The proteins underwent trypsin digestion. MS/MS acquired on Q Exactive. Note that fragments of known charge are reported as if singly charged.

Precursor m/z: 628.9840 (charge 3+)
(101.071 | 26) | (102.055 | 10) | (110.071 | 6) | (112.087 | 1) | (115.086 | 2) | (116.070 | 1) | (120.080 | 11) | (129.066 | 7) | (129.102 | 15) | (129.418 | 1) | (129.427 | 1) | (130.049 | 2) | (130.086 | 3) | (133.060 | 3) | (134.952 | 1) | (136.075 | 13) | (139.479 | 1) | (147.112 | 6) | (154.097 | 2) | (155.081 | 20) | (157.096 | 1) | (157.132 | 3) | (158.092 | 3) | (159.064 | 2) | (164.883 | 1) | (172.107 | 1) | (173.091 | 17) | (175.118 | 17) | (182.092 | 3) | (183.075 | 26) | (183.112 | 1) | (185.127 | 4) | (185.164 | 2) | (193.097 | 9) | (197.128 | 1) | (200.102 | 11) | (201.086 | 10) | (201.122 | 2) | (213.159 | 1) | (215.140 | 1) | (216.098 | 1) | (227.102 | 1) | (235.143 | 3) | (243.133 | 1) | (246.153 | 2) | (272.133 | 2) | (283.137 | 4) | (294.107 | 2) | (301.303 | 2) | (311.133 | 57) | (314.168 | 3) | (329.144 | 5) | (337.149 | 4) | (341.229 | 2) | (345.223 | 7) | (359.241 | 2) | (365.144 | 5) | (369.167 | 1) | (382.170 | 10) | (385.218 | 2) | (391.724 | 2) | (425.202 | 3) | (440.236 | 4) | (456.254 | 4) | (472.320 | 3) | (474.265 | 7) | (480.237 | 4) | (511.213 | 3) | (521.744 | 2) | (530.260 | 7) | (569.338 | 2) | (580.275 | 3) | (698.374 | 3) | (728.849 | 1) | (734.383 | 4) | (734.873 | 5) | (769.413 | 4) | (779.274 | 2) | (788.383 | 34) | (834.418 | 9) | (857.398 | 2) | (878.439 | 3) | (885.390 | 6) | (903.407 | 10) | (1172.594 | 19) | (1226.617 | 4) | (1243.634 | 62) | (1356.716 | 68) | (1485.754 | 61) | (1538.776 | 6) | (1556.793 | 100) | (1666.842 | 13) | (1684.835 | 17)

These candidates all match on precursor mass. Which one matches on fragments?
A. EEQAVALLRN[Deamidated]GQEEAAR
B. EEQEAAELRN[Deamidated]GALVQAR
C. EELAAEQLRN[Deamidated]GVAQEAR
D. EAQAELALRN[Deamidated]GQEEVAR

D, which is EAQAELALRN[Deamidated]GQEEVAR. Matches (b and y ions) = 3 for A, 3 for B, 3 for C and 14 for D.

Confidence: 99%
Fragment ions:
- y1, 175.118
- y2, 246.153
- y3, 345.223
- y4, 474.265
- y7, 788.383
- y8, 903.407
- y9^2+, 530.260
- y10, 1172.594
- y11, 1243.634
- y12, 1356.716
- y13, 1485.754
- y14, 1556.793
- b2, 201.086
- b3, 329.144
- y1-17, 158.092
- y4-18, 456.254
- y9-17^2+, 521.744
- y13-18^2+, 734.383
- y13-17^2+, 734.873
- y14-18, 1538.776
- y15-18, 1666.842
- y15-17^2+, 834.418
- b2-18, 183.075
- b3-18, 311.133
- b4-18, 382.170
- b5-18, 511.213
- a1, 102.055
- a2, 173.091
- internal-LA-28, 157.132
- internal-AQ-28, 172.107
- internal-LA, 185.127
- internal-AQ, 200.102
- internal-EL-28, 215.140
- internal-EL, 243.133
- internal-RN[Deamidated], 272.133
- internal-AEL, 314.168
- internal-ALR, 341.229
- internal-LRN[Deamidated], 385.218
- immonium Q, 101.071
- immonium R-17, 112.087